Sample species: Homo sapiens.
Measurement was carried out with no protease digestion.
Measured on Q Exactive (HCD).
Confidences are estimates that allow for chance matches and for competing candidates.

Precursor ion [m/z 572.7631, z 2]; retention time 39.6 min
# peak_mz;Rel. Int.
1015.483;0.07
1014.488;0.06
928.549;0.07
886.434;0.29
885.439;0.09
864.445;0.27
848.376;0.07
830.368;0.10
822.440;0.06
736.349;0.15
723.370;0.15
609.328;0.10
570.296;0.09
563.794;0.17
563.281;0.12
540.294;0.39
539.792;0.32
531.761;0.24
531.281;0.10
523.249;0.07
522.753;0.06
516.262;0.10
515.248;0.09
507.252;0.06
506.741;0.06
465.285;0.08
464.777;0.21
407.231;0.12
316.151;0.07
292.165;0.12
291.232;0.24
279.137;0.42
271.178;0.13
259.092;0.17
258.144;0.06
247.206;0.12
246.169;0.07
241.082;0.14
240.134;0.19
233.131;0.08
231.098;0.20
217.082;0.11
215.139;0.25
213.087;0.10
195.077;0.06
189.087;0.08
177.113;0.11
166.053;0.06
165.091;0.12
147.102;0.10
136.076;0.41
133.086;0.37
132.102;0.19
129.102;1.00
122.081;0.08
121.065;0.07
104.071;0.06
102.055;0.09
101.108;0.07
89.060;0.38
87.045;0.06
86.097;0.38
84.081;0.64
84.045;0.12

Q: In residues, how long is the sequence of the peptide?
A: Peptide length = 9 residues.

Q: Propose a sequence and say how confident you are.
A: EEYNKTTM[Oxidation]L (99%)

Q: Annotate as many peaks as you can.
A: 84.045: immonium E-H2O | 84.081: immonium K-NH3 | 86.097: immonium L/I | 101.108: immonium K | 102.055: a_1 | 132.102: y_1 | 136.076: immonium Y | 215.139: y_2-CH4SO | 231.098: a_2 | 241.082: b_2-H2O | 259.092: b_2 | 279.137: y_2 | 609.328: y_5 | 723.370: y_6 | 822.440: y_7-CH4SO | 848.376: b_7-H2O | 886.434: y_7 | 1015.483: y_8
Probably mixed in: KESEVYKM[Oxidation]L (2+, m/z 571.79): 258.144: b_2 | 407.231: y_3 | 570.296: y_4 | 736.349: b_6 | 864.445: b_7 | 885.439: y_7 | 1014.488: y_8